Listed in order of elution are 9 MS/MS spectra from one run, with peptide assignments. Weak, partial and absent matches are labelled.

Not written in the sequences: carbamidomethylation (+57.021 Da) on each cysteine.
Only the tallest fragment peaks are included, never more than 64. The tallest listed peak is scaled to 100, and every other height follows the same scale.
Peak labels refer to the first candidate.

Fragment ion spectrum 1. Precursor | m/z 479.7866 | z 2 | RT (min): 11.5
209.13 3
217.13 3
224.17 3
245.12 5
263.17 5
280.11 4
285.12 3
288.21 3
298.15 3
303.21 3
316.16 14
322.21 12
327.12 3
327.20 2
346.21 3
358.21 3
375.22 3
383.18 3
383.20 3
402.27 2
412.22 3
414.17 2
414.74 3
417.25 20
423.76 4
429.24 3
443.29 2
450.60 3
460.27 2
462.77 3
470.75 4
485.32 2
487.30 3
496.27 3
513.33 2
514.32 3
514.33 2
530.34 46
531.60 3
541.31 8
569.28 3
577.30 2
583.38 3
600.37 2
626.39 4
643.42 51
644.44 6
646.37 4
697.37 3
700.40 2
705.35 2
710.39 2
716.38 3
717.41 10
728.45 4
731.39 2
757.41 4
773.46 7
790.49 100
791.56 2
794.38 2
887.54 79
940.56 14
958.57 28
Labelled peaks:
298.15 b3-18
316.16 b3
358.21 internal PFI
417.25 y3
530.34 y4
626.39 y5-17
643.42 y5
773.46 y6-17
790.49 y6
887.54 y7
958.57 p
Call: APFIINKR, 90%
Monoisotopic mass: 957.5760 Da
Neutral mass: 957.559 Da

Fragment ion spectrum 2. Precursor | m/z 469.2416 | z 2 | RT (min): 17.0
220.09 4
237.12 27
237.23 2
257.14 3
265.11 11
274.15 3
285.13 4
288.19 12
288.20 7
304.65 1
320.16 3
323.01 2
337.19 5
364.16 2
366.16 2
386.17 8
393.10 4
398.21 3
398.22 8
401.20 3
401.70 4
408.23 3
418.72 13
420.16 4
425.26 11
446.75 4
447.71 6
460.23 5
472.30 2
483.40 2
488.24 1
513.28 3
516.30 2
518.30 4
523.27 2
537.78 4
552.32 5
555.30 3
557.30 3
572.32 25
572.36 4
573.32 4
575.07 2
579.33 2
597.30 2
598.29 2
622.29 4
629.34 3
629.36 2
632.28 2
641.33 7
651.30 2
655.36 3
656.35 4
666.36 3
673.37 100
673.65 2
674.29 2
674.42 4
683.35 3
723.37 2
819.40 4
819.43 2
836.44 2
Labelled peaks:
257.14 internal FH-28
285.13 internal FH
288.20 y2
337.19 y5(2+)
398.21 internal FHL
408.23 y3-17
418.72 y6(2+)
425.26 y3
555.30 y4-17
572.32 y4
632.28 b5-18
655.36 y5-18
656.35 y5-17
673.37 y5
836.44 y6
Call: TYTFHLR, 95%
Monoisotopic mass: 936.4818 Da
Taxon: Escherichia coli
Neutral mass: 936.469 Da

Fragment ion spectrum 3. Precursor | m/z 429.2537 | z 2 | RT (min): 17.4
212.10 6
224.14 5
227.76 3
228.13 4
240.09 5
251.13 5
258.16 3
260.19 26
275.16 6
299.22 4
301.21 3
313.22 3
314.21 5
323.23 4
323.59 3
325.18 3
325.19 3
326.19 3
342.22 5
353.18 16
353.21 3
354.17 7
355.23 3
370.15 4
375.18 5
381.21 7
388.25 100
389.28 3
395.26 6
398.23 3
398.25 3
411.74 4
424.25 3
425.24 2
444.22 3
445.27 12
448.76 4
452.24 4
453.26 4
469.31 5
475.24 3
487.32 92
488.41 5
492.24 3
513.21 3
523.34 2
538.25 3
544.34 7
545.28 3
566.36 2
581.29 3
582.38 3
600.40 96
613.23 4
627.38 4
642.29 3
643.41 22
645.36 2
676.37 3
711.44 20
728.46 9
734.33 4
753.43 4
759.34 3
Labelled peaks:
313.22 y3-18
314.21 y3-17
353.18 b3-18
354.17 b3-17
388.25 y4
452.24 b4-18
487.32 y5
581.29 b6-17
600.40 y6
711.44 y7-17
728.46 y7
Call: EQLVGAIK, 60%
Neutral mass: 856.493 Da

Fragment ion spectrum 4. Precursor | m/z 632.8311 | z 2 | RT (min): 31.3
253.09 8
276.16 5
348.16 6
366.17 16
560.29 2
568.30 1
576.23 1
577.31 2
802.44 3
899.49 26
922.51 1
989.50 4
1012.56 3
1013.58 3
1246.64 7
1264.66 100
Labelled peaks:
253.09 b2
348.16 b3-18
366.17 b3
802.44 y8
899.49 y9
989.50 b10
1012.56 y10
1264.66 p
Call: HDIPGIAGIDTR, 90%
Monoisotopic mass: 1263.6571 Da
Neutral mass: 1263.648 Da

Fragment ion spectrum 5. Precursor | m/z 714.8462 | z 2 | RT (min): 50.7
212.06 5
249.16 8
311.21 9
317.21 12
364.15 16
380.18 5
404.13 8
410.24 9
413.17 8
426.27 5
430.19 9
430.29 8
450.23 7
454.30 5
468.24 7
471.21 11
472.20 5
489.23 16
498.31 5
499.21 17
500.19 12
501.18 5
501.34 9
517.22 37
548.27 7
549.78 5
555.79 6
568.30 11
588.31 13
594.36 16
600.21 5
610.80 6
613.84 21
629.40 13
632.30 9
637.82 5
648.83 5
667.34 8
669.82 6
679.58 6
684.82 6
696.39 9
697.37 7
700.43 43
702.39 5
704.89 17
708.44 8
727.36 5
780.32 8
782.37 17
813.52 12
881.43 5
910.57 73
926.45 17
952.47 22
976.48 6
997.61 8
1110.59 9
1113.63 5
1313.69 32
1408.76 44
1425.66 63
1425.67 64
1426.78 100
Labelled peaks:
364.15 b3
548.27 b5
667.34 y5
782.37 y6
881.43 y7
952.47 y8
Call: YAEIAVDYTDLR, 80%
Neutral mass: 1427.678 Da

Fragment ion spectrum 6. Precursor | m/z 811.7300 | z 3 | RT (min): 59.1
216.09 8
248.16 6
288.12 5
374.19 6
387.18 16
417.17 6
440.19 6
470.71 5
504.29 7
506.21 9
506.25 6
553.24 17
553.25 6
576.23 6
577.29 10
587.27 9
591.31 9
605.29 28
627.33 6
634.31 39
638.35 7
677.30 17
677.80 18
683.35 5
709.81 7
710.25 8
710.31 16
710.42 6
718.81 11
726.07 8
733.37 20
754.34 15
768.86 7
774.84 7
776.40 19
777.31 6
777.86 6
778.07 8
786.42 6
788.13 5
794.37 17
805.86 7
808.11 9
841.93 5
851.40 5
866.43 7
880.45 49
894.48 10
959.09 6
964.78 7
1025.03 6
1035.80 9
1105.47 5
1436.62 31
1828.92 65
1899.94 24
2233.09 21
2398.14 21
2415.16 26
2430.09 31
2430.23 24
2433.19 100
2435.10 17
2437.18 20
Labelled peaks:
248.16 y2
470.71 b8-18(2+)
553.24 b9(2+)
577.29 y5
591.31 y11(2+)
634.31 y6
677.30 b11(2+)
677.80 b11(2+) iso1
718.81 b12-18(2+)
733.37 y7
880.45 y8
1105.47 b9
1436.62 b12-18
Call: ELRDTEVDM(+15.99)FTTVFVGNSQTK, 90%
Monoisotopic mass: 2432.1530 Da
Neutral mass: 2432.168 Da

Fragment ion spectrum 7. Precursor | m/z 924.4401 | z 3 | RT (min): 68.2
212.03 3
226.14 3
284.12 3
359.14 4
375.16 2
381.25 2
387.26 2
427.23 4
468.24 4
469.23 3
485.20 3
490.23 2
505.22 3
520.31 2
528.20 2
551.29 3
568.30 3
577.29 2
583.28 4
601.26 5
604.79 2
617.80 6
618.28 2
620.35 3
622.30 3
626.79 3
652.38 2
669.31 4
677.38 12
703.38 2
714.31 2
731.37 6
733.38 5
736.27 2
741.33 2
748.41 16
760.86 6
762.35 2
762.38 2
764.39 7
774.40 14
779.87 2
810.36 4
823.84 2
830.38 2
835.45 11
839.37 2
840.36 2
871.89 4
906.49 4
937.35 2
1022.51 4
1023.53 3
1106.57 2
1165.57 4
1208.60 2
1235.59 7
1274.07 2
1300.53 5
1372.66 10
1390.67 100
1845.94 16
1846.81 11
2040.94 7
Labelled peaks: nothing assigned
Call: none found
Neutral mass: 2770.298 Da

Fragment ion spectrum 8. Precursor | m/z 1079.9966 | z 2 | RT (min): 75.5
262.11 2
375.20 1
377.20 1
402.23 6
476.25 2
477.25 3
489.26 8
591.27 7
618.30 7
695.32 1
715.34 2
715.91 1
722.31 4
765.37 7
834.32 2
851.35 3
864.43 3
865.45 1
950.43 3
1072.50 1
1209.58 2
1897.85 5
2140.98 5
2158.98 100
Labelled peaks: nothing assigned
Call: unidentified
Neutral mass: 2157.979 Da

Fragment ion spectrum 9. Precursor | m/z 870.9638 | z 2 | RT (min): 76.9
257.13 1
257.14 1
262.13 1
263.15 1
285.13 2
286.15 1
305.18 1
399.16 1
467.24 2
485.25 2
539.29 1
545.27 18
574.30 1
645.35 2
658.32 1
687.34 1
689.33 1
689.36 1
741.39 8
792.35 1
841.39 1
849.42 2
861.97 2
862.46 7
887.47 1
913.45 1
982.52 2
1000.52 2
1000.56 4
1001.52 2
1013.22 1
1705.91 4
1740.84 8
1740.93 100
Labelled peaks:
257.14 a2
285.13 b2
399.16 internal PWD
467.24 b4-18
485.25 b4
545.27 y4
687.34 b6
741.39 y6
861.97 p-18(2+)
862.46 p-17(2+)
887.47 b8
982.52 b9-18
1000.56 b9
1740.93 p
Call: HFSITTSLIPVPWDK, 85%; else HFSISTTLIPVPWDK, 5%
Another sequence also explains some of the peaks.
Monoisotopic mass: 1739.9247 Da
Neutral mass: 1739.913 Da

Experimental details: The protease here was trypsin.